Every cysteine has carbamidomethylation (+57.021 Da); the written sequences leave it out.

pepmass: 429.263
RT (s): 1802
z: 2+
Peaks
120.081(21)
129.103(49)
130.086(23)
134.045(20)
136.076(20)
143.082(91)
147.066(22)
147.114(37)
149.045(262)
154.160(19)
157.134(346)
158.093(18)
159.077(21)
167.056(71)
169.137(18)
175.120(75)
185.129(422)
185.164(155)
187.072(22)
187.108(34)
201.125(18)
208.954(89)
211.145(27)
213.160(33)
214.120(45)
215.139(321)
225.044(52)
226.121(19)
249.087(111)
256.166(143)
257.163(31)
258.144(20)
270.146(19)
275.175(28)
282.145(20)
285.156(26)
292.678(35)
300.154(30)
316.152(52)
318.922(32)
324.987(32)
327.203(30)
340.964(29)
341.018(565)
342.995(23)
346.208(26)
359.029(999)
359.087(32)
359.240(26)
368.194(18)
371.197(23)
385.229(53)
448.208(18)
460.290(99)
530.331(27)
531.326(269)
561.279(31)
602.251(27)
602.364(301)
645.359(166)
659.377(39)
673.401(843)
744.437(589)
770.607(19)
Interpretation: IAAAATALR [0.99]
PTMs: none
Chemical formula: C37H68N12O11
Backbone bonds with an ion: 7 of 8
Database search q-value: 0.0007
Protein's organism: Aspergillus oryzae
Peaks accounted for: 143.082: int. AA; 157.134: a2; 158.093: y1-NH3; 175.120: y1; 185.129: b2; 214.120: int. AAA; 256.166: b3; 257.163: y5-H2O++; 285.156: int. AAAA; 292.678: y6-H2O++; 327.203: b4; 359.240: y3; 460.290: y4; 531.326: y5; 602.364: y6; 673.401: y7; 744.437: y8

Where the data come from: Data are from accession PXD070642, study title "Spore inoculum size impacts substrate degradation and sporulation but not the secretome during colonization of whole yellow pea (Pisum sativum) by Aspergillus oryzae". Organisms in this study: Lathyrus oleraceus and Aspergillus oryzae RIB40. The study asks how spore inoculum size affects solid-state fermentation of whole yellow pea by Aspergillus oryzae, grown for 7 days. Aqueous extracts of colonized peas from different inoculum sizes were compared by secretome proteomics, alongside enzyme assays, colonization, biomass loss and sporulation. Conditions of this sample: material: aqueous extract of colonized pea; time: 7 days; medium: whole yellow pea (solid-state fermentation). Digestion was done with trypsin. The mass spectrometer used for acquisition was Orbitrap Exploris 480.